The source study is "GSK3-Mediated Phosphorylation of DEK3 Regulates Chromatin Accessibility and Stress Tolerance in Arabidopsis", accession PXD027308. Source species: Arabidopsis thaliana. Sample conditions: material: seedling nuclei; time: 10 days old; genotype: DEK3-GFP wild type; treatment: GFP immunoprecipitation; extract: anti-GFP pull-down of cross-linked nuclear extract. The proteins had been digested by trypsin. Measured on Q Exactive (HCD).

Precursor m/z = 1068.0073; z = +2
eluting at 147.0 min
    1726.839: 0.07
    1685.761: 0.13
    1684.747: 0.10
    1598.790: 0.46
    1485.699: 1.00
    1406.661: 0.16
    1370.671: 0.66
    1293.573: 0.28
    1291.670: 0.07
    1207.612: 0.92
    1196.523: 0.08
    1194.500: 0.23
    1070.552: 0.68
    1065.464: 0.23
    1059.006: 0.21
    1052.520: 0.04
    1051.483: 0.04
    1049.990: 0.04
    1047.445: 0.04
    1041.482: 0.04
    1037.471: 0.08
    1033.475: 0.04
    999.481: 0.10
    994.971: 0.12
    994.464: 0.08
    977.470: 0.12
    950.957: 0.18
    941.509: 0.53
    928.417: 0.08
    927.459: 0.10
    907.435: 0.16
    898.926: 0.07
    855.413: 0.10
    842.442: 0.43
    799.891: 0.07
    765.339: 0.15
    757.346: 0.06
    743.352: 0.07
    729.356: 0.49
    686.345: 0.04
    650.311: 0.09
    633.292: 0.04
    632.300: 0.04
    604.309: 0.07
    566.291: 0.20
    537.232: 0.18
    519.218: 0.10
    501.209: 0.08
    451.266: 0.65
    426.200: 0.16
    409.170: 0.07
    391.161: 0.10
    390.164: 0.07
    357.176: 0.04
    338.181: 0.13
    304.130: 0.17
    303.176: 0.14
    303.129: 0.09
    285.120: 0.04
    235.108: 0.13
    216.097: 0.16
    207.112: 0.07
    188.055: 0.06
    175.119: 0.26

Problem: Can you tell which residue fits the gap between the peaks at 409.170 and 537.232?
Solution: The spacing of 128.062 matches glutamine (Q), whose residue mass is 128.059.

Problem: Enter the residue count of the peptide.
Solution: It has 17 residues.

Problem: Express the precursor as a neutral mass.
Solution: Computed: 2134.000 Da. Method: (m/z − 1.00728) × 2.

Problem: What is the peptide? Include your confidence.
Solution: FSSSQIDYHEVIYDLYR
Confidence in the match: near certain, 99%
Close rivals: n/a

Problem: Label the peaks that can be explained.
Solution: y11 1485.699 | y9 1207.612 | y8 1070.552 | y10 1370.671 | y3 451.266 | y7 941.509 | y5 729.356 | y12 1598.790 | y6 842.442 | b11 1293.573 | y1 175.119 | b10 1194.500 | b9 1065.464 | precursor-H2O^2+ 1059.006 | y4 566.291 | b5 537.232 | y15^2+ 950.957 | b3-H2O 304.130 | internal SQ 216.097 | b12 1406.661 | y14^2+ 907.435 | b7 765.339 | b2 235.108 | y2 338.181 | b14 isotope 1685.761 | y16^2+ isotope 994.971 | y13-NH3^2+ 855.413 | b5-H2O 519.218 | b14 1684.747 | b4-H2O 391.161 | b6 650.311 | internal SSQ 303.129 | y16^2+ 994.464 | a9 1037.471 | y11^2+ 743.352 | y14-NH3^2+ 898.926 | internal SSSQ 390.164 | y9^2+ 604.309 | y12^2+ 799.891 | b4 409.170 | y13 1726.839 | a2 207.112 | b6-H2O 632.300 | internal SSQ-H2O 285.120 | b6-NH3 633.292 | internal QID 357.176 | b9-H2O 1047.445

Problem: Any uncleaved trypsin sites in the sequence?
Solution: Missed sites: 0.

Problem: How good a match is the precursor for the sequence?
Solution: Calculated m/z 1068.0076 implies an error of -0.3 ppm.

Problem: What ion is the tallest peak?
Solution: m/z 1485.699, ion y11, the last 11 residues (DYHEVIYDLYR), charge 1+.